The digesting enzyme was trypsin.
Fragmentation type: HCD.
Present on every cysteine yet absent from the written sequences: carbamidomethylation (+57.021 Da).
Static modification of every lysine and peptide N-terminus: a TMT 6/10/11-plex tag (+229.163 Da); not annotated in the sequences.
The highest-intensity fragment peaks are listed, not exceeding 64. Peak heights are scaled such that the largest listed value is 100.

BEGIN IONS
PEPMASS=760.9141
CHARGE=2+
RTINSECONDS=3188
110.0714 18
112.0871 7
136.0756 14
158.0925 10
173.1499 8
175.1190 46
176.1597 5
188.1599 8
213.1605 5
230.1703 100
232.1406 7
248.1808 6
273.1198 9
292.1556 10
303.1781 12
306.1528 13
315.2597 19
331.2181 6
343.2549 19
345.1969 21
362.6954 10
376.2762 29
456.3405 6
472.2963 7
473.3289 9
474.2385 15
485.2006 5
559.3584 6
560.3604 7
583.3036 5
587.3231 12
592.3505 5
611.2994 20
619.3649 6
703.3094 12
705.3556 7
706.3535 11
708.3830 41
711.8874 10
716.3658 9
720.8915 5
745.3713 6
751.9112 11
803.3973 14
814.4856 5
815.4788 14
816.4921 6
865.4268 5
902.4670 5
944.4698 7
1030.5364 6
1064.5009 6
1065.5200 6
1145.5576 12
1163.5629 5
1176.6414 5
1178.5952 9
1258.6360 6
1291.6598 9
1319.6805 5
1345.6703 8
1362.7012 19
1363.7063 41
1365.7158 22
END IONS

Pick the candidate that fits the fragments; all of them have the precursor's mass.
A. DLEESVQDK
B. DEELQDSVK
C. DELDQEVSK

A, sequence DLEESVQDK. Matching b and y ions: 10 for A, 6 for B and 6 for C.

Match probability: 0.98
Assignments: 230.1703 cleaved tag, 345.1969 b1, 376.2762 y1, 587.3231 b3, 619.3649 y3, 716.3658 b4, 751.9112 precursor-H2O^2, 803.3973 b5, 902.4670 b6, 1030.5364 b7, 1145.5576 b8, 1176.6414 y8